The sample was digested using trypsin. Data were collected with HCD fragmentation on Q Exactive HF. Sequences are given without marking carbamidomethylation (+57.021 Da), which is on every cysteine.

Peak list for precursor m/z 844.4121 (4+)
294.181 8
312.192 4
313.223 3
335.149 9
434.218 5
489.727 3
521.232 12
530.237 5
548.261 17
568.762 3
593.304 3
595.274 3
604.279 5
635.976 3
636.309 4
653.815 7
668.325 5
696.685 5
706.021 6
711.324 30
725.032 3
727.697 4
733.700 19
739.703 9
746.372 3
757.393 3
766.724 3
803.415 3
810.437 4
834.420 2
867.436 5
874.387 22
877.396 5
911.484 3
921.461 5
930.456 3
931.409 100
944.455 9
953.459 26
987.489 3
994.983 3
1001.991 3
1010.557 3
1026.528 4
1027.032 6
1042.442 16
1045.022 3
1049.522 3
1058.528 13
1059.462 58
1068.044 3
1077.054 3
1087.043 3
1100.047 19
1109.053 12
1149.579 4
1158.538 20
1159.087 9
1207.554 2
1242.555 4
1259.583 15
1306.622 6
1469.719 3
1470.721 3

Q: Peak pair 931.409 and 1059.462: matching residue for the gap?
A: The gap equals 128.053 and corresponds to glutamine (Q), which has a residue mass of 128.059.

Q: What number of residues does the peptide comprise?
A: 31 residues long.

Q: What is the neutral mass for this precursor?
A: 3373.619 Da, where the mass equals 4 times (m/z − 1.00728).

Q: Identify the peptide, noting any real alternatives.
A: LAGVDHM[Oxidation]HTGTAVGKLEGDPLTVQGYYNVCR, probability 0.99

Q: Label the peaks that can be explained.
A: 294.181 internal PLT-H2O | 312.192 internal PLT | 335.149 y2 | 434.218 y3 | 489.727 b9++ | 530.237 y8++ | 548.261 y4 | 568.762 b11++ | 593.304 b6 | 595.274 b12-H2O++ | 604.279 b12++ | 635.976 b19+++ | 636.309 b19+++ isotope | 653.815 b13++ | 668.325 b20+++ | 706.021 b21+++ | 711.324 y5 | 739.703 b22+++ | 746.372 b15++ | 834.420 b25+++ | 867.436 b17++ | 874.387 y6 | 877.396 b8 | 931.409 y7 | 944.455 b19-H2O++ | 953.459 b19++ | 1001.991 b20++ | 1042.442 y8-NH3 | 1049.522 b21-H2O++ | 1058.528 b21++ | 1059.462 y8 | 1100.047 b22-H2O++ | 1109.053 b22++ | 1149.579 b23-H2O++ | 1158.538 y9 | 1207.554 b12 | 1242.555 y10-NH3 | 1259.583 y10 | 1306.622 b13 | 1469.719 y12 | 1470.721 y12 isotope

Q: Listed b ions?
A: b6, b8, b9, b11, b12, b13, b15, b17, b19, b20, b21, b22 and b25.

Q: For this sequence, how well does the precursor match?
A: Since the calculated m/z is 844.4119, the error works out to +0.3 ppm.

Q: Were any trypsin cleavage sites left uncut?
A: Missed sites: 1, after K15.

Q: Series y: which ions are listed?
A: y2, y3, y4, y5, y6, y7, y8, y9, y10 and y12.